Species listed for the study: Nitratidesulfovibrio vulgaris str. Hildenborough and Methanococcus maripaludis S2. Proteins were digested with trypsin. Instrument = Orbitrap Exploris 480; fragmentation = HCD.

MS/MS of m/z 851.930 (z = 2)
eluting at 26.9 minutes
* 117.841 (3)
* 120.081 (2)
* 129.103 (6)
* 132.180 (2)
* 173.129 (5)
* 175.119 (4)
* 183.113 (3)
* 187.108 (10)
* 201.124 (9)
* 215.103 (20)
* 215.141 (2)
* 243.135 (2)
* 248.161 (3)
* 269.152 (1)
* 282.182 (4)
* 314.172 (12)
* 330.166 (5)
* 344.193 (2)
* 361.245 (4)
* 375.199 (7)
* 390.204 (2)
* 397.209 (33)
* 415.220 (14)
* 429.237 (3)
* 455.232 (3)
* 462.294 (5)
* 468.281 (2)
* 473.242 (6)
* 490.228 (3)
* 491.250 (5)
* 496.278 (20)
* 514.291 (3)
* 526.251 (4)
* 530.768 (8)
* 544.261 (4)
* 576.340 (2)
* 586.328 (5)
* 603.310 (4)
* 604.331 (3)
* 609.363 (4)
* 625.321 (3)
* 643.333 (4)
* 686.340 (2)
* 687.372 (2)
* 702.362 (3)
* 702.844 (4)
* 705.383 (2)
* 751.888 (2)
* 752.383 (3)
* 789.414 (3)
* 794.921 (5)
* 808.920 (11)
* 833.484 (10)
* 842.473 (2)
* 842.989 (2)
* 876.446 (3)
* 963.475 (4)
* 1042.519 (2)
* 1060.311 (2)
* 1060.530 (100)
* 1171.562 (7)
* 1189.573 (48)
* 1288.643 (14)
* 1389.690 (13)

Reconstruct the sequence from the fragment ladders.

Precursor (2+) at m/z 851.930: neutral mass 1701.845 Da.

y ions, from the C-terminus, starting at water plus a proton (19.018):
y1 175.119: +156.101 = R
y3 375.199: +200.080 = possibly A + E, or C + P (order not shown)
y4 490.228: +115.029 = D
y5 603.310: +113.082 = L/I
y7 789.414: +186.104 = possibly S + V (order not shown)
y8 876.446: +87.032 = S
y9 963.475: +87.029 = S
y10 1060.530: +97.055 = P
y11 1189.573: +129.043 = E
y12 1288.643: +99.070 = V
y13 1389.690: +101.047 = T
Remaining mass between the last y ion and MH+: 313.16 = residues left unassigned

In the b series, reading runs from the N-terminus and begins at a proton (1.007):
b2 215.103: +214.096 = possibly D + V (order not shown)
b3 314.172: +99.069 = V
b4 415.220: +101.048 = T
b5 514.291: +99.071 = V
b6 643.333: +129.042 = E

Together the steps give [214.096]VTVEPSS[186.104]LD[200.080]R, with each open stretch written as its mass. Each L may be isoleucine.

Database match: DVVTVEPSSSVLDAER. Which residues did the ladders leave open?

214.096: DV, 214.095 by calculation
186.104: SV, 186.100 by calculation
200.080: AE, 200.080 by calculation
Calculated mass 1701.842 Da; observed 1701.845 Da.

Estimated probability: 99%
Explained peaks:
1060.530: y10
1189.573: y11
397.209: b4-H2O
215.103: b2
496.278: b5-H2O
1288.643: y12
415.220: b4
1389.690: y13
314.172: b3
187.108: a2
201.124: internal VT
530.768: y10++
375.199: y3
1171.562: y11-H2O
473.242: y9-H2O++
173.129: internal VT-CO
330.166: internal TVE
603.310: y5
963.475: y9
175.119: y1
643.333: b6
789.414: y7
514.291: b5
490.228: y4
429.237: internal VTVE
625.321: b6-H2O
183.113: internal VT-H2O
876.446: y8
1042.519: y10-H2O
686.340: y13-H2O++